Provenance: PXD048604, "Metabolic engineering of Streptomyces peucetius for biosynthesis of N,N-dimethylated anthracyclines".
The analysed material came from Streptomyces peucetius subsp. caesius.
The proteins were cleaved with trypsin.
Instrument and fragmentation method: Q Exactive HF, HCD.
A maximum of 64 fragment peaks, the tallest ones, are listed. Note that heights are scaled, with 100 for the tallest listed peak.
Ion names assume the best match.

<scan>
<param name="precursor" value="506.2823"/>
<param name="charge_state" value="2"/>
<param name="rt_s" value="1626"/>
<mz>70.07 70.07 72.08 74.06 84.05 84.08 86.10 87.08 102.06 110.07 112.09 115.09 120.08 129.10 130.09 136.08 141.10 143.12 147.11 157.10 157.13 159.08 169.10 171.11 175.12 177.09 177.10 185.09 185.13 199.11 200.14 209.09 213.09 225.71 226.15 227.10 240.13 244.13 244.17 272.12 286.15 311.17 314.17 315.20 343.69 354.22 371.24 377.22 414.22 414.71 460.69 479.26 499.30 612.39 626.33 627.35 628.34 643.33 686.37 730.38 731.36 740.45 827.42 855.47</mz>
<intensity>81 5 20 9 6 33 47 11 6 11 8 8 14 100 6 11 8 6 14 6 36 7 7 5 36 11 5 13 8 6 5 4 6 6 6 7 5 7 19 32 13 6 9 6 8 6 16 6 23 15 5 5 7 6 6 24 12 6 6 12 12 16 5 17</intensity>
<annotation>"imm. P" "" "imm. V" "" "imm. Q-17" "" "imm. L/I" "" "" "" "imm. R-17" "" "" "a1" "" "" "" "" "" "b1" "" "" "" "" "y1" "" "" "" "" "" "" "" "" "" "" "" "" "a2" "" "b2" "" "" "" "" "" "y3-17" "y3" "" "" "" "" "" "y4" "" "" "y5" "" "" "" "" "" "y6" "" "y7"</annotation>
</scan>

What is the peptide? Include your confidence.
(+57.02)-VDIQQPVR
Conf.: 0.85
Close rivals: ALPSDVNAPK 0.05
Another sequence also explains some of the peaks.

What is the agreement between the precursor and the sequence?
The mass error is -0.8 ppm, as the calculated m/z is 506.2827.

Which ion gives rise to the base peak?
The ion observed at m/z 129.10 is a1. It represents the first residue (V), charge 1+, minus CO.

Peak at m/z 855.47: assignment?
The ion y7 accounts for m/z 855.47: the last 7 residues (DIQQPVR), charge 1+.

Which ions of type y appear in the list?
y1, y3, y4, y5, y6 and y7.